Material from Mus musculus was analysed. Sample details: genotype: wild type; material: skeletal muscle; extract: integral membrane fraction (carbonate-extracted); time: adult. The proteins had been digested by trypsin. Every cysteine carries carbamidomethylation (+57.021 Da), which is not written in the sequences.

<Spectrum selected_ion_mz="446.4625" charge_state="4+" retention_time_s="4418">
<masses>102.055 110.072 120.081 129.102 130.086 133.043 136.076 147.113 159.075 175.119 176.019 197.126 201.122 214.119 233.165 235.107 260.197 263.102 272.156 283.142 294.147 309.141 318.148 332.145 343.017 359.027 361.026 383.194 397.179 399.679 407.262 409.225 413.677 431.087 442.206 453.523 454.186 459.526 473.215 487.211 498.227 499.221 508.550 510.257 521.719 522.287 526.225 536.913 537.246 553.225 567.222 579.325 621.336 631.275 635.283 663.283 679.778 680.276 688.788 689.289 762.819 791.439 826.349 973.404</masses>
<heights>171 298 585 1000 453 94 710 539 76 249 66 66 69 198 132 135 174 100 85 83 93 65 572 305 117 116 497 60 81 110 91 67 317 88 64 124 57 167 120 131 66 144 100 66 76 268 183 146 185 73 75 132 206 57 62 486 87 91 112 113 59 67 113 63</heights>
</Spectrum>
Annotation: Imm-E 102.055 | Imm-H 110.072 | Imm-F 120.081 | y1-H2O 129.102 | y1-NH3 130.086 | Imm-C(cam) 133.043 | Imm-Y 136.076 | y1 147.113 | int(DF-CO) 235.107 | y2 260.197 | int(DF) 263.102 | b5^2 332.145 | b3 397.179 | y3 407.262 | b6^2 413.677 | p-NH3^4 442.206 | b10^3 459.526 | b7^2 487.211 | a4 498.227 | b11^3 508.550 | y4 522.287 | b4 526.225 | b8^2 567.222 | b9^2 631.275 | b5 663.283 | b10-H2O^2 679.778 | b10-NH3^2 680.276 | b10^2 688.788 | b10^2 13C 689.289 | b6 826.349
Leading candidate: [-17.0265]-QREEHYFCKDFIK
Match confidence: 99%
Share of listed intensity explained: 62%
Source protein: ADP-ribose glycohydrolase MACROD1 (Macrod1, Q922B1)
Residues: 107-119
Measured neutral mass: 1781.821 Da
Order not fixed by the main ion series: Q1-E3